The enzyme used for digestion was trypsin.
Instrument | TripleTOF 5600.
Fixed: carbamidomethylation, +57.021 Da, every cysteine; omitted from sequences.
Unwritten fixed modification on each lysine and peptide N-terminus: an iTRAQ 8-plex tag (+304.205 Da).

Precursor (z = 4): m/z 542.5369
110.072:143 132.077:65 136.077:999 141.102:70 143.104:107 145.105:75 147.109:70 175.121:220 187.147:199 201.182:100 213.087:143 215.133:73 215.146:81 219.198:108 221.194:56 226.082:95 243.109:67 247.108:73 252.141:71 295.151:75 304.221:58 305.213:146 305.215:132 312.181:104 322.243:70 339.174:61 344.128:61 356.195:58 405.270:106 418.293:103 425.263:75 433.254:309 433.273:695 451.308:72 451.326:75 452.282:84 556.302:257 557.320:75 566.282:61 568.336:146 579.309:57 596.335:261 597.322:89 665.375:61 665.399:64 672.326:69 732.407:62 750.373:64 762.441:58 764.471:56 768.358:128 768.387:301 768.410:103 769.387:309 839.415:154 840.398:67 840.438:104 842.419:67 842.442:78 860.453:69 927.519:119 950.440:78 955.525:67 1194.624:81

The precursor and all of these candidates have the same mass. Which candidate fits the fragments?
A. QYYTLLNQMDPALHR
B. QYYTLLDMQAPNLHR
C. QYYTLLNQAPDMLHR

QYYTLLNQAPDMLHR, labeled C.

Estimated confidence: 0.99
What each peak is:
136.08	Imm-Y
433.27	b1
768.39	y6
596.34	b2
556.30	y4
175.12	y1
839.42	y7
305.21	whole tag
568.34	a2
213.09	PD internal
110.07	Imm-H
405.27	a1
312.18	y2
1194.62	y10
950.44	y8-NH3
842.44	b4-H2O
425.26	y3
295.15	y2-NH3
860.45	b4
955.53	b5-H2O
243.11	NQ internal
750.37	y6-H2O
344.13	PDM internal
356.20	LNQ internal
579.31	b2-NH3